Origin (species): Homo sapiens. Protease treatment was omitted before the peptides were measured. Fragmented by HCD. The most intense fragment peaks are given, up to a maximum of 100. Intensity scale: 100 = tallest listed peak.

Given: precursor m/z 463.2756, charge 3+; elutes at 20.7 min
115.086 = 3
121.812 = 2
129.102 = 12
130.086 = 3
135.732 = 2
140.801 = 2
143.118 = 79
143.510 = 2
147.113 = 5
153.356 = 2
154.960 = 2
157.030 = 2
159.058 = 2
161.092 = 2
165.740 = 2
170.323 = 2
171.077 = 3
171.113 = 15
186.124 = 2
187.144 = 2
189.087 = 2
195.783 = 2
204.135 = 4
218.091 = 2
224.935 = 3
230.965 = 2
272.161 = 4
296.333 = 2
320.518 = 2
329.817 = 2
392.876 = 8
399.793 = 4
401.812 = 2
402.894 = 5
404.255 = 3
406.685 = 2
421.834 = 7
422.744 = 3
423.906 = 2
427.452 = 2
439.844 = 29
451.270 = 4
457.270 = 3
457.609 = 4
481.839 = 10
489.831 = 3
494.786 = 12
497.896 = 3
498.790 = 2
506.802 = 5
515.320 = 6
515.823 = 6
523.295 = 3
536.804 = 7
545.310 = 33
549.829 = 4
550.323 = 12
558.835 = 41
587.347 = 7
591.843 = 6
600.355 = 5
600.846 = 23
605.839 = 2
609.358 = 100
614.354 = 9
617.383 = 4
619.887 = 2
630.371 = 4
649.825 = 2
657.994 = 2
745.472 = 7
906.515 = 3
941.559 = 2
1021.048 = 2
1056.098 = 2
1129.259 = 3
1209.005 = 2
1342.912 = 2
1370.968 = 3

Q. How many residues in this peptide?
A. Its length is 14 residues.

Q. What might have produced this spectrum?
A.
* GLTSAGRKSRGLGK (prob. 0.99)

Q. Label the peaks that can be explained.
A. y1-H2O = 129.102; y1-NH3 = 130.086; a2 = 143.118; y1 = 147.113; internal TS-CO = 161.092; internal TS-H2O = 171.077; b2 = 171.113; y2-H2O = 186.124; internal TS = 189.087; y2 = 204.135; b3 = 272.161; prec-H2O 3+ = 457.270; prec-H2O 3+ isotope = 457.609; b10-H2O 2+ = 498.790; y10-NH3 2+ = 506.802; y10 2+ = 515.320; y10 2+ isotope = 515.823; y11-H2O 2+ = 549.829; y11-NH3 2+ = 550.323; y11 2+ = 558.835; y12-NH3 2+ = 600.846; y12 2+ = 609.358; y7 = 745.472; y9-NH3 = 941.559

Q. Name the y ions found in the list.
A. y1, y2, y7, y10, y11 and y12.

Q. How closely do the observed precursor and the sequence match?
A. Calc. m/z 463.2758, error -0.4 ppm.

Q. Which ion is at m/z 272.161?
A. m/z 272.161 is b3: the first 3 residues (GLT), charge 1+.

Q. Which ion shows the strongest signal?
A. You are looking at y12 2+ at m/z 609.358, which corresponds to the last 12 residues (TSAGRKSRGLGK), charge 2+.